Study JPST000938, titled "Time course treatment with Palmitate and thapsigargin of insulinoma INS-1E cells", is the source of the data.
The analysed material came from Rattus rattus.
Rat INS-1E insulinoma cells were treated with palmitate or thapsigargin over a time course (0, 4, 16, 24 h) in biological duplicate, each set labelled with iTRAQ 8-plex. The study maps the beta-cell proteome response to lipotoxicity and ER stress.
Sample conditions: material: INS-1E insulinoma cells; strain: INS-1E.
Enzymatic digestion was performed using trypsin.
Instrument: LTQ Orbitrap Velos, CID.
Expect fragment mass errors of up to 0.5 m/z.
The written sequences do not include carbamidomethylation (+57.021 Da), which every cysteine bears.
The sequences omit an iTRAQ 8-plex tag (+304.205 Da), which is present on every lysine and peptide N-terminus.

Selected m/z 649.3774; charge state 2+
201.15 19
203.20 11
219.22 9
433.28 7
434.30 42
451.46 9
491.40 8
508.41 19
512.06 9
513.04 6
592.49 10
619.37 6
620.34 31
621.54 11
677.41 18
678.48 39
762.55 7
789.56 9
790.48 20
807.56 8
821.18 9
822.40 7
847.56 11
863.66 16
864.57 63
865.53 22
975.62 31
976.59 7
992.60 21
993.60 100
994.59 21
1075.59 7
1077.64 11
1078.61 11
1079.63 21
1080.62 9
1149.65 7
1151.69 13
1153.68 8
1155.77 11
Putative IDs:
* EGEGLGK (confident)
Formula: C42[13C]14H96N14[15N]2O18; Calculated monoisotopic mass: 1296.7499 Da; Error: -7.4 ppm; Explained intensity: 44%; Bonds covered: 6 of 6; Observed mass: 1296.740 Da; Stretches of unproven order: none
Explained peaks: 451.46 [y1], 508.41 [y2], 678.48 [y4], 807.56 [y5], 864.57 [y6], 434.30 [b1], 620.34 [b3], 677.41 [b4], 790.48 [b5], 789.56 [y5-H2O], 592.49 [a3], 762.55 [a5], 847.56 [b6 or y6-NH3], 865.53 [y6+i]